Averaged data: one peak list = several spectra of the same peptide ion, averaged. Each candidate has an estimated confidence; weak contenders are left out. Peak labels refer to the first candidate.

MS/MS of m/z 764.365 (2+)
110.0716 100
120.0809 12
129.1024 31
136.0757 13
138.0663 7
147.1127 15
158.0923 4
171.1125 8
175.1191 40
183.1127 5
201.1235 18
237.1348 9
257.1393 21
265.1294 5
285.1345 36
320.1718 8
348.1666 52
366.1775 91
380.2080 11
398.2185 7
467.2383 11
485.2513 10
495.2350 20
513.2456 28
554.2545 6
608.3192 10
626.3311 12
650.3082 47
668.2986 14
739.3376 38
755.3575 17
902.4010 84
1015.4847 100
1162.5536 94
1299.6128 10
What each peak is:
110.0716 Imm-H
120.0809 Imm-F
136.0757 Imm-Y
158.0923 y1-NH3
175.1191 y1
201.1235 a2
237.1348 int(VH)
257.1393 int(HF-CO)
285.1345 int(HF)
348.1666 b3-H2O
366.1775 b3
398.2185 int(HFL)
485.2513 a4
495.2350 b4-H2O
513.2456 b4
554.2545 y4
608.3192 b5-H2O
626.3311 b5
650.3082 y10++
668.2986 y5
739.3376 y6
755.3575 precursor-H2O++
902.4010 y7
1015.4847 y8
1162.5536 y9
1299.6128 y10
Assignment: EVHFLYANSYER
Posterior probability: 0.99
Other contenders: none
Modified residues: none; Intensity explained: 90%; Bonds covered: 8 of 11; Organism: Escherichia coli

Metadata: The material is from Escherichia coli. Precursor fragmentation: HCD.